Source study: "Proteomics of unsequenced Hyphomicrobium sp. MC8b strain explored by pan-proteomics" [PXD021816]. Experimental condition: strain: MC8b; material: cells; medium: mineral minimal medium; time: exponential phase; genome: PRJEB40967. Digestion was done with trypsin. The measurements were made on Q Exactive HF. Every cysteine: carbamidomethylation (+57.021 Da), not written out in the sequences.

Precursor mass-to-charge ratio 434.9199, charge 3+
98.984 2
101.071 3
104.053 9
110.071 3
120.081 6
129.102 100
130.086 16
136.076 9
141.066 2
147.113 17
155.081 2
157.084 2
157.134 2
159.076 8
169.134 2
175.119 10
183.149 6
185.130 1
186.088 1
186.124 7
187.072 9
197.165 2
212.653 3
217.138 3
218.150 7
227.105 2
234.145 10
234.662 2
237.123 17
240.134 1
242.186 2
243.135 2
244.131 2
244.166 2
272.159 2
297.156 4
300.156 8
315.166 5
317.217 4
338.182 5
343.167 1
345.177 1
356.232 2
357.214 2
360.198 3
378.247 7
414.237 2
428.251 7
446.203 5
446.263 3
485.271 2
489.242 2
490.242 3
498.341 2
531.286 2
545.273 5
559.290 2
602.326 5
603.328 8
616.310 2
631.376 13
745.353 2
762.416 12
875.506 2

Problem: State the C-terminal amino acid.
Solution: It is lysine (K).

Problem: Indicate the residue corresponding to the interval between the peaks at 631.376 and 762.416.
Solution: Difference 131.040, in line with methionine (M) (residue mass 131.040).

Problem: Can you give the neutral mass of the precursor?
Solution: It is 1301.738 Da, since (m/z − 1.00728) × 3 gives that value.

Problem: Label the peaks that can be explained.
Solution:
  104.053 immonium M
  129.102 y1-H2O
  130.086 y1-NH3
  147.113 y1
  218.150 y2
  242.186 b2
  300.156 int(DAL)
  315.166 int(KDA)
  317.217 y3
  357.214 b3
  414.237 int(GKEV)
  428.251 b4
  446.263 y4
  531.286 y10++
  631.376 y6
  762.416 y7
  875.506 y8

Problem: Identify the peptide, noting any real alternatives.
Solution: LKDALMGKEVAK
Probability: 0.99

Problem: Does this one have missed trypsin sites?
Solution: 2 left uncut: after K2 and K8.

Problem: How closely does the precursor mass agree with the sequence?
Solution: Error in ppm: +0.1 (calculated m/z 434.9198).